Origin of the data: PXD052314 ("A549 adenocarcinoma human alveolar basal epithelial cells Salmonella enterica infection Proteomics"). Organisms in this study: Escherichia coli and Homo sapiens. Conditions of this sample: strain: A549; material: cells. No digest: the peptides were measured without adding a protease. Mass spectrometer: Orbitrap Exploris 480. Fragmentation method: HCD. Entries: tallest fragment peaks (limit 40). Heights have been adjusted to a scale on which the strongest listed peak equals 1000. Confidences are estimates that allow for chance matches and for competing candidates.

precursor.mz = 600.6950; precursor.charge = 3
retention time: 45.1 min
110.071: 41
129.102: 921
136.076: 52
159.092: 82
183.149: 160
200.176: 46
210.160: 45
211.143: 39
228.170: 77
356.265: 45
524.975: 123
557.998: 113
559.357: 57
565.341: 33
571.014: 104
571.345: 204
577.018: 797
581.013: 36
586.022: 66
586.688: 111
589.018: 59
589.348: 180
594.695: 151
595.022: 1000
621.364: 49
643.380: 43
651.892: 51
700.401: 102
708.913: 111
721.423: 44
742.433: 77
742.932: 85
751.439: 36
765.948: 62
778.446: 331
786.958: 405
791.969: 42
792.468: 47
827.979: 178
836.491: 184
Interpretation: KVGVNGFGRIGRLVTRA, probability 0.90
Formula: C79H138N28O20 | Precursor error: -0.6 ppm | Cleavages seen: 5 of 16 | Protein's organism: Homo sapiens
Ion assignments:
110.071: 41 <?>
129.102: 921 <?>
136.076: 52 <?>
159.092: 82 <?>
183.149: 160 <?>
200.176: 46 <a(2)>
210.160: 45 <b(2)-H2O>
211.143: 39 <b(2)-NH3>
228.170: 77 <b(2)>
356.265: 45 <?>
524.975: 123 <y(15)+++>
557.998: 113 <y(16)+++>
559.357: 57 <y(5)>
565.341: 33 <?>
571.014: 104 <?>
571.345: 204 <?>
577.018: 797 <?>
581.013: 36 <?>
586.022: 66 <?>
586.688: 111 <?>
589.018: 59 <?>
589.348: 180 <?>
594.695: 151 <prec-H2O+++>
595.022: 1000 <prec-NH3+++>
621.364: 49 <b(12)++>
643.380: 43 <y(12)-NH3++>
651.892: 51 <y(12)++>
700.401: 102 <y(13)-NH3++>
708.913: 111 <y(13)++>
721.423: 44 <?>
742.433: 77 <?>
742.932: 85 <?>
751.439: 36 <?>
765.948: 62 <?>
778.446: 331 <y(15)-NH3++>
786.958: 405 <y(15)++>
791.969: 42 <?>
792.468: 47 <?>
827.979: 178 <y(16)-NH3++>
836.491: 184 <y(16)++>